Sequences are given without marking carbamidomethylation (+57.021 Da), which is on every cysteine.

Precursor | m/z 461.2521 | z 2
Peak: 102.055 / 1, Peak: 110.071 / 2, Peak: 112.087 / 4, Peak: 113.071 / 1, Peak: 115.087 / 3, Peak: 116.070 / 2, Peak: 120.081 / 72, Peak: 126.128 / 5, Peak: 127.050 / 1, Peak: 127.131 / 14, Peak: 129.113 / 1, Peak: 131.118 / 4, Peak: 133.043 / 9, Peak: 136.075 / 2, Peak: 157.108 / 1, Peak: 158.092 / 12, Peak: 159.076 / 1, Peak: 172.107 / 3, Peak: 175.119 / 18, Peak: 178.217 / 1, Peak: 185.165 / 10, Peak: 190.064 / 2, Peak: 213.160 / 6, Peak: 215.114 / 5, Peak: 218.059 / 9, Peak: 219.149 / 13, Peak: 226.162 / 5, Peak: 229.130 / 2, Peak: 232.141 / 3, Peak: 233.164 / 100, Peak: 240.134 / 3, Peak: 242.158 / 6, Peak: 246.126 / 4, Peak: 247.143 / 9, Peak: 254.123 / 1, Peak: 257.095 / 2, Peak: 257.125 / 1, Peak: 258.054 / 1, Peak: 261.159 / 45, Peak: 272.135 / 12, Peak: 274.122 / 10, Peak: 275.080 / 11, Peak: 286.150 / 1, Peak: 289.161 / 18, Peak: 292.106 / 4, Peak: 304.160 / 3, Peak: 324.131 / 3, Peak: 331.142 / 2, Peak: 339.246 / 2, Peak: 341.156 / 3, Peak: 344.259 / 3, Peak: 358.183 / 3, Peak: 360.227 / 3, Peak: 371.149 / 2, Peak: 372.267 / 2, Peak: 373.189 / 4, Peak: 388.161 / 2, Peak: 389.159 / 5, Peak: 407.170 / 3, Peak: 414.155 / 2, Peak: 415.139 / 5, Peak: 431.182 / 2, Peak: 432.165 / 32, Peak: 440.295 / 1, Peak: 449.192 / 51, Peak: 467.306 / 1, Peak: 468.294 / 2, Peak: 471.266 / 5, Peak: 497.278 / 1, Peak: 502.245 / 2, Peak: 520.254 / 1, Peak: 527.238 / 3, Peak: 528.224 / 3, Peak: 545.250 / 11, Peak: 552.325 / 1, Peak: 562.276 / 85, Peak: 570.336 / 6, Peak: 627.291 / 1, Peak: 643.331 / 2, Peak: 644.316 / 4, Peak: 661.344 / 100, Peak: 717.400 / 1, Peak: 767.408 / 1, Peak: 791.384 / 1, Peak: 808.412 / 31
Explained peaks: 233.16 (a2) | 661.34 (y6) | 562.28 (y5) | 120.08 (Imm-F) | 449.19 (y4) | 261.16 (b2) | 432.17 (y4-NH3) | 808.41 (y7) | 289.16 (y3) | 175.12 (y1) | 219.15 (int. FV-CO) | 272.14 (y3-NH3) | 158.09 (y1-NH3) | 275.08 (int. CGG) | 545.25 (y5-NH3) | 185.17 (int. VL-CO) | 274.12 (int. LC) | 133.04 (Imm-C(cam)) | 247.14 (int. FV) | 218.06 (int. CG) | 213.16 (int. VL) | 215.11 (y2-NH3) | 373.19 (int. VLC) | 112.09 (Imm-R-NH3) | 644.32 (y6-NH3) | 246.13 (int. LC-CO) | 360.23 (b3) | 232.14 (y2) | 331.14 (int. LCG) | 190.06 (int. CG-CO) | 431.18 (y4-H2O) | 157.11 (y1-H2O) | 791.38 (y7-NH3) | 520.25 (int. FVLC) | 129.11 (Imm-R)
First choice: LFVLCGGR
Assignment confidence: 99%
Elemental formula: C41H68N12O10S; Error: -0.6 ppm; Bonds covered: 7 of 7; Protein match: O-methyltransferase family 2 (KCV87_04075, A0A1U9Y7P9); Position in protein: 298-305; Taxon: Actinosynnema pretiosum

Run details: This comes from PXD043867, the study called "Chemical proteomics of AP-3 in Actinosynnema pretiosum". In terms of species, the sample is from Actinosynnema pretiosum. Proteins were proteolysed with trypsin. Recorded with HCD fragmentation (instrument: Orbitrap Fusion Lumos).